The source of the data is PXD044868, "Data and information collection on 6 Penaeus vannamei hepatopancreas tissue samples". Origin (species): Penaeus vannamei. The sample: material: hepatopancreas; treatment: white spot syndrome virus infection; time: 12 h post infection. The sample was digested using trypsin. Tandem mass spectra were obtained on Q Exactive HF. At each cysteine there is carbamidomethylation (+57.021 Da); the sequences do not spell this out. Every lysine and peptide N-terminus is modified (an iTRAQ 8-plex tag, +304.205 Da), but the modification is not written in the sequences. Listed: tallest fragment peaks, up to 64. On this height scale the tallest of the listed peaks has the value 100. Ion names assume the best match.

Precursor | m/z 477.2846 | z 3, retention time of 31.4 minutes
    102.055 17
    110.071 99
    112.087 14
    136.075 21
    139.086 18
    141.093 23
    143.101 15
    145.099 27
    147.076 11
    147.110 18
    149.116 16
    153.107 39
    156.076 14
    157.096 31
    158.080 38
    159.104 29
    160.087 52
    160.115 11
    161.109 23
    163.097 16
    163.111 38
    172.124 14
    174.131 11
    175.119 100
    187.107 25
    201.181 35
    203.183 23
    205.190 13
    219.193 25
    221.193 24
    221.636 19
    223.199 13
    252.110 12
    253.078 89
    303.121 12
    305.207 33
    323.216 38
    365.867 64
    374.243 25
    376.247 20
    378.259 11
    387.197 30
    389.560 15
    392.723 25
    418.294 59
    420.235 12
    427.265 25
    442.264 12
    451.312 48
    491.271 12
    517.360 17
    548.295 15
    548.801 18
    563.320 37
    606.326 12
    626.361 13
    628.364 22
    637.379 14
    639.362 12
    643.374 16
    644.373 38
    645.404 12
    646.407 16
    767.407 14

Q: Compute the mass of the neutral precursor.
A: 1428.832 Da, the result of (m/z minus 1.00728) times 3.

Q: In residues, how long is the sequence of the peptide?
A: Length: 9 residues.

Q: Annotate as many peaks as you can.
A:
102.06 → immonium E
112.09 → immonium R-NH3
175.12 → y1
387.20 → y3
392.72 → y6^2
418.29 → b1
517.36 → b2
628.36 → b8^2
639.36 → y5-NH3
646.41 → b3
767.41 → y6-NH3

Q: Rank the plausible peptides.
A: IVEQIRPDR (strong)

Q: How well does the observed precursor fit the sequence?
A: m/z (calc) = 477.2858; error = -2.5 ppm.

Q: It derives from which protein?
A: RNA helicase (A0A0P0CH05), residues 261 to 269 (shared; other genes: 1).

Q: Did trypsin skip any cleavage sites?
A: No, none.